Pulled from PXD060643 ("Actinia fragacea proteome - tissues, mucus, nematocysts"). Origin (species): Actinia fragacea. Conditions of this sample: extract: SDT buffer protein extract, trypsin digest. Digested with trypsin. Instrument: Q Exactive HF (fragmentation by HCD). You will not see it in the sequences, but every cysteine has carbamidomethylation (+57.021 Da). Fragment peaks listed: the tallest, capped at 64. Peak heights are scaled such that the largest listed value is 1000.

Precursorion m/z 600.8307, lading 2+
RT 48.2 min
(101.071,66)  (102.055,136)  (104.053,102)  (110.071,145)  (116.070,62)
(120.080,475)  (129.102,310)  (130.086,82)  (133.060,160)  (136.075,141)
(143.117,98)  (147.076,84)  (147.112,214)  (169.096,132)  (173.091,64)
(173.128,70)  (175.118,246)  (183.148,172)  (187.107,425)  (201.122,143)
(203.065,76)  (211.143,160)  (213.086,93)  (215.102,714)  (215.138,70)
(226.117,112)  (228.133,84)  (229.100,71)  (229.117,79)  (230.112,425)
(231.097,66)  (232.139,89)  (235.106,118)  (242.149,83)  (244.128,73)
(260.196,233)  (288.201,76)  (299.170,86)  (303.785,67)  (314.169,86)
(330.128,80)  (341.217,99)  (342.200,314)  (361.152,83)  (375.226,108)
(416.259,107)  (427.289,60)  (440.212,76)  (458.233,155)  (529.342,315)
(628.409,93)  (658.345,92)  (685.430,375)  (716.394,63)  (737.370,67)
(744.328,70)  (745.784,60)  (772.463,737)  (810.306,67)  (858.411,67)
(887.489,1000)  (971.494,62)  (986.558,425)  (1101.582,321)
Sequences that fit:
- VDVDSGVLQLR | 99%
PTMs: none | Chemical formula: C51H89N15O18 | Mass error: -3.5 ppm | Matched intensity: 50% | Precursor neutral mass: 1199.647 Da | Peptide ends: one end was not made by the enzyme | Residues whose order the peaks leave open: none
Ions assigned: y8 887.489, y7 772.463, b2 215.102, y9 986.558, a2 187.107, y6 685.430, y10 1101.582, y4 529.342, y1 175.118, internal-SGV-H2O 226.117, y3 416.259, internal-VLQ 341.217, y5 628.409, b3 314.169, internal-LQ 242.149, internal-DVD 330.128, internal-DS 203.065, y2 288.201, internal-SGV 244.128, immonium Q 101.071